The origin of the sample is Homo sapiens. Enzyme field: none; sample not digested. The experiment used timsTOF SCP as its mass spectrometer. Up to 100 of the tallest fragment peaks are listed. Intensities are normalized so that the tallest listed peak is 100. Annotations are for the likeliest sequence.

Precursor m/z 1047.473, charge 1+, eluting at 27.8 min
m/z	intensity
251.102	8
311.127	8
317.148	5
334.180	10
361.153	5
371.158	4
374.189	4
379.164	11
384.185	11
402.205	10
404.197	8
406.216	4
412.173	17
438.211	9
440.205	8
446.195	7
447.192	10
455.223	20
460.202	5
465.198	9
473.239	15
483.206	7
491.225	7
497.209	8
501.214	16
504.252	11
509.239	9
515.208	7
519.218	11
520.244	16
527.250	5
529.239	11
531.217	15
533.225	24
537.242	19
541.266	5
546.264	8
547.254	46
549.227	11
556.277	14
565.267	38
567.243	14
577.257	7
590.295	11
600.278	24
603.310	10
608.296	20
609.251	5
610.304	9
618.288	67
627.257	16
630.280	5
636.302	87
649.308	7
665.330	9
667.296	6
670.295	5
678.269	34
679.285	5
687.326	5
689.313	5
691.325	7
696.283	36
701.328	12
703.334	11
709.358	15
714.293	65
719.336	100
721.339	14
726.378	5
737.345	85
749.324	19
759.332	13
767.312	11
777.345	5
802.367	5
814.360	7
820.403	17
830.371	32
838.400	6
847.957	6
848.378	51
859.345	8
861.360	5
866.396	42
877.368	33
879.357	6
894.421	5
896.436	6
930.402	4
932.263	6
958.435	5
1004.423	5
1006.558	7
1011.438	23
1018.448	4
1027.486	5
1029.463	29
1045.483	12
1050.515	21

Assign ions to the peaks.
311.127 is y2 +EY; 412.173 is y3 +T; 483.206 is y4 +A; 627.257 is y6 +GS; 714.293 is y7 +S; 877.368 is y8 +Y; 334.180 is b3 +VAY; 565.267 is b6 +SGS; 636.302 is b7 +A; 737.345 is b8 +T; 866.396 is b9 +E; 465.198 is y4-H2O; 609.251 is y6-H2O; 696.283 is y7-H2O; 859.345 is y8-H2O; 930.402 is y9-H2O; 547.254 is b6-H2O; 618.288 is b7-H2O; 719.336 is b8-H2O; 848.378 is b9-H2O; 709.358 is a8; 838.400 is a9; 1029.463 is parent-H2O; 251.102 is int YS; 317.148 is int GSAT; 379.164 is int AYSG

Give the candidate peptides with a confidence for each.
VAYSGSATEY
Reliability: high

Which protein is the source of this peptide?
Fibronectin type III domain-containing protein 3B (FNDC3B, Q53EP0), residues 623 to 632.

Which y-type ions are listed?
y2, y3, y4, y6, y7 and y8.

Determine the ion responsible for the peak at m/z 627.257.
Peak at m/z 627.257, assigned y6: the last 6 residues (GSATEY), charge 1+.